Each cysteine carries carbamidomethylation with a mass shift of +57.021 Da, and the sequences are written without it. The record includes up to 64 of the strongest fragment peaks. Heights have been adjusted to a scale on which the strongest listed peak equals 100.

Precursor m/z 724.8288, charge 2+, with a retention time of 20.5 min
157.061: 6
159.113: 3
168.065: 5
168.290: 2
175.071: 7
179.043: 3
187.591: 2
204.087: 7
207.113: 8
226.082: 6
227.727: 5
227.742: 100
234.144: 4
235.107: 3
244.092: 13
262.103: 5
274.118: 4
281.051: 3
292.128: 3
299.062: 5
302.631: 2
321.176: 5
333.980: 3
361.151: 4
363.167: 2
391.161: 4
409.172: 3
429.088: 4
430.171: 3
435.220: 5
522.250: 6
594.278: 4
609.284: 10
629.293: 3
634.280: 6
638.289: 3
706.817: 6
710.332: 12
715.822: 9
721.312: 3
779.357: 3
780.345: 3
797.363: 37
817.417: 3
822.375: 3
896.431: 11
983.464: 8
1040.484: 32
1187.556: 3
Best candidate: SSSFGSVSTSSNSSK
Est. probability: 0.99
Calculated monoisotopic mass: 1447.6427 Da
Precursor mass error: +0.3 ppm
Share of listed intensity explained: 54%
Bond coverage: 12 of 14
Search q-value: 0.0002
Observed mass: 1447.643 Da
Order taken from the database: S14-K15
What each peak is: 157.061 [b2-H2O]; 175.071 [b2]; 207.113 [internal SF-CO]; 234.144 [y2]; 235.107 [internal SF]; 244.092 [b3-H2O]; 262.103 [b3]; 274.118 [internal SFG-H2O]; 292.128 [internal SFG]; 321.176 [y3]; 391.161 [b4-H2O]; 409.172 [b4]; 435.220 [y4]; 522.250 [y5]; 594.278 [y12++]; 609.284 [y6]; 634.280 [b7-H2O]; 710.332 [y7]; 715.822 [precursor-H2O++]; 721.312 [b8-H2O]; 779.357 [y8-H2O]; 797.363 [y8]; 896.431 [y9]; 983.464 [y10]; 1040.484 [y11]; 1187.556 [y12]

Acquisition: Digestion of the proteins employed trypsin. Ion dissociation was performed by HCD.